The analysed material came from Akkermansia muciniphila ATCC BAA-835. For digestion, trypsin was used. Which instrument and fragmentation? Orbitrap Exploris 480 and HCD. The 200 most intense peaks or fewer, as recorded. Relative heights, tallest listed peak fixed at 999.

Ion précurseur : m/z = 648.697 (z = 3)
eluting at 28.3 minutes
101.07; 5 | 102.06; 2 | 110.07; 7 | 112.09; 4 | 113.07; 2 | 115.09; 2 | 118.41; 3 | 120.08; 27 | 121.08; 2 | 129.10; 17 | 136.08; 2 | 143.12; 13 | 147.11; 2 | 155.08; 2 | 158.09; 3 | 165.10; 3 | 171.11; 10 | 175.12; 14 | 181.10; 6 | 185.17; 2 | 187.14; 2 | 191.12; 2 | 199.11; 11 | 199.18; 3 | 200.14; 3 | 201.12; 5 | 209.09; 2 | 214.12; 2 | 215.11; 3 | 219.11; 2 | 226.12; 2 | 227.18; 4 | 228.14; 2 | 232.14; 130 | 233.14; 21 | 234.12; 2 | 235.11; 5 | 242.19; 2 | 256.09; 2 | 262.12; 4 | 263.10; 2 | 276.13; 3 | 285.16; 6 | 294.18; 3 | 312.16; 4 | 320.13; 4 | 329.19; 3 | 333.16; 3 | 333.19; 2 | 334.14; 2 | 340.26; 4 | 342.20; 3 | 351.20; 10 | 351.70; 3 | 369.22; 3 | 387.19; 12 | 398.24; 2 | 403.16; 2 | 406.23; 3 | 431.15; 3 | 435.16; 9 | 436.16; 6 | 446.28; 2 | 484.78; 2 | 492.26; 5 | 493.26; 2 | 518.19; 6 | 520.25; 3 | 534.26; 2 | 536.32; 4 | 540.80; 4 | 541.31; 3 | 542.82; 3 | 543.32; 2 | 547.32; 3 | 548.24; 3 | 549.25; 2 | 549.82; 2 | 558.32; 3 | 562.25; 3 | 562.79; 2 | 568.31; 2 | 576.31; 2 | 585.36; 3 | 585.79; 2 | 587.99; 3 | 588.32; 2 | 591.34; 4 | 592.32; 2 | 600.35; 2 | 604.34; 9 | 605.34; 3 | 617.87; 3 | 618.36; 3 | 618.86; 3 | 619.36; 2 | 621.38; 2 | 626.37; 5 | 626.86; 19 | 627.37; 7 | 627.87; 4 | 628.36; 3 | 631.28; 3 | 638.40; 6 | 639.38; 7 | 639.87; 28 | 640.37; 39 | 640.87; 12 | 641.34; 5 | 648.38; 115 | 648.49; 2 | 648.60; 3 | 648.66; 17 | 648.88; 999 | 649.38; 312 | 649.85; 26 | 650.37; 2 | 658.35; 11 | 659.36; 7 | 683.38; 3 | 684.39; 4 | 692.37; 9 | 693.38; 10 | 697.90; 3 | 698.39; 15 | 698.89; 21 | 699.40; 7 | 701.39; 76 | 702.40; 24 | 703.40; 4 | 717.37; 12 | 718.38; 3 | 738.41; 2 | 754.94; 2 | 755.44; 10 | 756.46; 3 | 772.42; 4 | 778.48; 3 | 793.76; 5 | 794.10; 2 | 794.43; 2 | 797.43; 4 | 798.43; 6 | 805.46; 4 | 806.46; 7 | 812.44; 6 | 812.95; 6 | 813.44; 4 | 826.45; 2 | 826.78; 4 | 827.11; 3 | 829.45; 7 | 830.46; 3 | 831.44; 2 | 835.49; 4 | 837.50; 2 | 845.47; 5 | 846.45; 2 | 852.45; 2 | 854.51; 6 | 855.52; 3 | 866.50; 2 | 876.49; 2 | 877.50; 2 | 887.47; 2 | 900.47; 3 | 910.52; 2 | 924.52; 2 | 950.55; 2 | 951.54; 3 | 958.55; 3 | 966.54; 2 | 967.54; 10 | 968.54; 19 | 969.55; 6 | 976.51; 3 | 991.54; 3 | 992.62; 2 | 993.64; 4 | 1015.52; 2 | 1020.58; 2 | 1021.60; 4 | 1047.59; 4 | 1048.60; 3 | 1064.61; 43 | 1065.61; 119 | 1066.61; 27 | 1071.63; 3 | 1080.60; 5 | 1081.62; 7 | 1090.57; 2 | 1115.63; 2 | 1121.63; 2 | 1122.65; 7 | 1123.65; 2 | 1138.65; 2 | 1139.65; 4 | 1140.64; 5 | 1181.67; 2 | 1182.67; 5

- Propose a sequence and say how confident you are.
  GLNLKTQVNFQPGTLASR
Certainty: very strong

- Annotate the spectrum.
  175.12 y1 +R, 333.19 y3 +AS, 446.28 y4 +L, 547.32 y5 +T, 604.34 y6 +G, 701.39 y7 +P, 351.20 y7²⁺, 829.45 y8 +Q, 976.51 y9 +F, 1090.57 y10 +N, 887.47 y16²⁺, 171.11 b2 +GL, 285.16 b3 +N, 398.24 b4 +L, 755.44 b7 +KTQ, 854.51 b8 +V, 968.54 b9 +N, 484.78 b9²⁺, 1115.63 b10 +F, 558.32 b10²⁺, 158.09 y1-NH3, 683.38 y7-H2O, 342.20 y7-H2O²⁺, 812.44 y8-NH3, 406.23 y8-H2O²⁺, 738.41 b7-NH3, 369.22 b7-H2O²⁺, 837.50 b8-NH3, 950.55 b9-H2O, 951.54 b9-NH3, 876.49 b17-H2O²⁺, 143.12 a2, 101.07 imm Q, 112.09 imm R-NH3, 120.08 imm F, 121.08 imm F isotope, 351.70 y7²⁺ isotope, 702.40 y7 isotope, 703.40 y7 2nd isotope, 813.44 y8-NH3 isotope, 830.46 y8 isotope, 855.52 b8 isotope, 969.55 b9 isotope

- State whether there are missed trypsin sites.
  Uncut after K5; total 1.

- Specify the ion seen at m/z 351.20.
  Peak m/z 351.20 -> y7²⁺: the last 7 residues (PGTLASR), charge 2+.